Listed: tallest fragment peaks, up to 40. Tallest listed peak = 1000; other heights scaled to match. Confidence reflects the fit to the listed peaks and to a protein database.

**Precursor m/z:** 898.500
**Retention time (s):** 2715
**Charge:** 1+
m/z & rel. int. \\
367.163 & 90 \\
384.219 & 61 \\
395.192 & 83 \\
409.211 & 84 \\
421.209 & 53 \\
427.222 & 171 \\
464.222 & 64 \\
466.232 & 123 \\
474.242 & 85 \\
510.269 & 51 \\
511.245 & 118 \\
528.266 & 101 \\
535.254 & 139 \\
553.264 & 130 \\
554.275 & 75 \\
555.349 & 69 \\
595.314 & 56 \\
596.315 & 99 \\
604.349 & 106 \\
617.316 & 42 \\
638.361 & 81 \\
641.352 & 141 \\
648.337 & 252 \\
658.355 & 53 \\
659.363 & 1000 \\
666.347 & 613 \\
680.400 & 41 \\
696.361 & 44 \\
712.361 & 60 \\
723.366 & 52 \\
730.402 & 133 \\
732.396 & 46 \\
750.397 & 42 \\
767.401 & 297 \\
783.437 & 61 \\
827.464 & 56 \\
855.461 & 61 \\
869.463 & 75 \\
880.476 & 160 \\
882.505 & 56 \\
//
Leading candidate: APAPESITL
How sure: 99%
Modifications: none
Calculated monoisotopic mass: 897.4807 Da
Matched intensity: 70%
Protein: Chromodomain-helicase-DNA-binding protein 8 (CHD8, Q9HCK8)
Organism: Homo sapiens
Precursor neutral mass: 897.493 Da
Order taken from the database: P4-E5
Labelled peaks:
- 659.363: y6
- 666.347: b7
- 767.401: b8
- 648.337: b7-18
- 427.222: int PESI
- 880.476: parent-18
- 641.352: y6-18
- 535.254: b6-18
- 730.402: y7
- 553.264: b6
- 466.232: b5
- 528.266: int PESIT
- 395.192: int PAPE
- 638.361: a7
- 554.275: b6+i
- 827.464: y8
- 595.314: int PAPESI

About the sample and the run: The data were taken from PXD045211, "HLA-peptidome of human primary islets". Sample: Homo sapiens. The sample: material: pancreatic islets; clinical group: non-diabetic donor; treatment: none (untreated); extract: HLA class I-bound peptides (W6/32 immunoprecipitation). No enzymatic digestion preceded the measurement of these peptides. Measured on timsTOF SCP.